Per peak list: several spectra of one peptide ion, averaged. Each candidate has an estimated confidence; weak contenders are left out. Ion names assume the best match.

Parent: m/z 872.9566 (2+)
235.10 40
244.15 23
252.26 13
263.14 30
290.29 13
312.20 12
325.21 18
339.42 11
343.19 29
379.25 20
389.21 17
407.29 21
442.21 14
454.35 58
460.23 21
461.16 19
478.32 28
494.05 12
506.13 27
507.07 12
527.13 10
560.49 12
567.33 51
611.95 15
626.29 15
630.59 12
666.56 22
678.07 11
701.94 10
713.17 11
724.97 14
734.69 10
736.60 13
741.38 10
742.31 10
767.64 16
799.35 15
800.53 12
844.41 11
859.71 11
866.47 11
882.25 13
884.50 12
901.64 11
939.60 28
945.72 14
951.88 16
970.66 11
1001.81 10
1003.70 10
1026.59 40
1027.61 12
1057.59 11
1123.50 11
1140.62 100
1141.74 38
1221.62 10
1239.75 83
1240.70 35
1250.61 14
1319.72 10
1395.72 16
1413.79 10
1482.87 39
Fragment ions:
235.10  a2
263.14  b2
379.25  a4
389.21  b4-H2O
407.29  b4
478.32  a5
567.33  y5
666.56  y6
767.64  y7
939.60  y9
1026.59  y10
1027.61  y10 iso1
1140.62  y11
1141.74  y11 iso1
1239.75  y12
1240.70  y12 iso1
1395.72  y14 or b14-NH3
1482.87  y15
Possible peptides:
1. VYSGVVNSGDTVL(+6.02)N(+0.98)SVK - firm, 99%
Modifications: a heavy SILAC label on L13 and deamidation on N14 | Elemental formula: C69[13C]6H123N19O28 | Monoisotopic mass: 1743.8986 Da | From protein: Elongation factor G (fusA, P0A6M8) | Protein positions: 338-354 | Species: Escherichia coli | Stretches of unproven order: V1-Y2, S3-G4, G9-D10, L13-K17

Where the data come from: The sample analysed here came from Escherichia coli. MS/MS fragmentation: HCD. Fragments were measured at unit resolution, so match them within 0.5 m/z.